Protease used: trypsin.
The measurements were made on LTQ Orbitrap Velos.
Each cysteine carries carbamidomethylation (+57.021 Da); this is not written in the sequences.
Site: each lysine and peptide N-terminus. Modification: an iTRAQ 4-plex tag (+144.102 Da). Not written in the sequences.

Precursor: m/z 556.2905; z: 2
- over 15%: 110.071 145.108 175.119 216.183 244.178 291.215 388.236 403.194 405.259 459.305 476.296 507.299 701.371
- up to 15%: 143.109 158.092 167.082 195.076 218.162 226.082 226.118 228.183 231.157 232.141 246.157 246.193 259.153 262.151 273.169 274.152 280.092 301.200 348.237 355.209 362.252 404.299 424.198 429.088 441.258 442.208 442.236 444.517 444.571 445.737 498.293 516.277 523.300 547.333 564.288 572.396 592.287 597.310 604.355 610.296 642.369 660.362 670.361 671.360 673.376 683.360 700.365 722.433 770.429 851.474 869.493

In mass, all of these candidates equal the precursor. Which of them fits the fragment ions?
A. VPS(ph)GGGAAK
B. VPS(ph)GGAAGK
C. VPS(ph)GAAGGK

C
Series b and y, matched ions: 5 for A, 5 for B and 7 for C.

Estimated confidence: 0.99
Interpreted peaks:
- 145.108: intact tag
- 291.215: y1
- 405.259: y3
- 507.299: precursor-H3PO4++
- 476.296: y4
- 216.183: a1
- 244.178: b1
- 388.236: y3-NH3
- 770.429: y8-H3PO4
- 673.376: y7-H3PO4
- 348.237: y2
- 604.355: y6
- 547.333: y5